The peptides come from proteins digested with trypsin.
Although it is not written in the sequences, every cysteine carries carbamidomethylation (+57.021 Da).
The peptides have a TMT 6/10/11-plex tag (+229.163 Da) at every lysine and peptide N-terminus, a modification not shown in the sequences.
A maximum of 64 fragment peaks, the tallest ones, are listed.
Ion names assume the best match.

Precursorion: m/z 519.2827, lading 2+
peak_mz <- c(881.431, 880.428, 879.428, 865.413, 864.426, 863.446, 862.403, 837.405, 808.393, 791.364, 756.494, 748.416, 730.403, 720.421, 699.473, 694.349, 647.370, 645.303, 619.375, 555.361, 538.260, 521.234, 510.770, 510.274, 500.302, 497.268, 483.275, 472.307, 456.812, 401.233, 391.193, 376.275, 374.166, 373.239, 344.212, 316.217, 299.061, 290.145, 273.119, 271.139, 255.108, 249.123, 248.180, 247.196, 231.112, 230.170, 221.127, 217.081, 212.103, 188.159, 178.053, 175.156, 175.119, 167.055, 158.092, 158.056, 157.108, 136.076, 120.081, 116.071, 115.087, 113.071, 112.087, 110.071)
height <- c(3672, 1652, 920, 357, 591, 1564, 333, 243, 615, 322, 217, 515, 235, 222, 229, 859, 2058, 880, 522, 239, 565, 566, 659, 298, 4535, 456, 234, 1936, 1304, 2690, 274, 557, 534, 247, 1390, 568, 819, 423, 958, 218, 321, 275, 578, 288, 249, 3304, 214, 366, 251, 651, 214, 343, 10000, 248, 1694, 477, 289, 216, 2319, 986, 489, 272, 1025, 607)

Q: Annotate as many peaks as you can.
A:
| m/z | ion |
|---|---|
| 175.119 | y1 |
| 500.302 | b3 |
| 230.170 | tag ion |
| 401.233 | b2 |
| 120.081 | F immonium |
| 647.370 | b4 |
| 472.307 | a3 |
| 158.092 | y1-NH3 |
| 863.446 | b6 |
| 344.212 | b1 |
| 112.087 | R-NH3 immonium |
| 273.119 | y2-NH3 |
| 694.349 | y6 |
| 510.770 | p-NH3 2+ |
| 316.217 | a1 |
| 521.234 | y4-NH3 |
| 538.260 | y4 |
| 374.166 | y3-NH3 |
| 619.375 | a4 |
| 748.416 | b5 |
| 290.145 | y2 |
| 217.081 | int(TD) |
| 510.274 | p-H2O 2+ |
| 157.108 | y1-H2O |
| 249.123 | int(FT) |
| 391.193 | y3 |
| 231.112 | int(FT-H2O) |
| 373.239 | a2 |
| 730.403 | b5-H2O |
| 483.275 | b3-NH3 |
| 720.421 | a5 |
| 221.127 | int(FT-CO) |

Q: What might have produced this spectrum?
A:
  NGVFTDR [very high]

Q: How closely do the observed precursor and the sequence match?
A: Since the calculated m/z is 519.2825, the error works out to +0.4 ppm.

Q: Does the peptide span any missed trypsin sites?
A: No.

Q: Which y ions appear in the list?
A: y1, y2, y3, y4 and y6.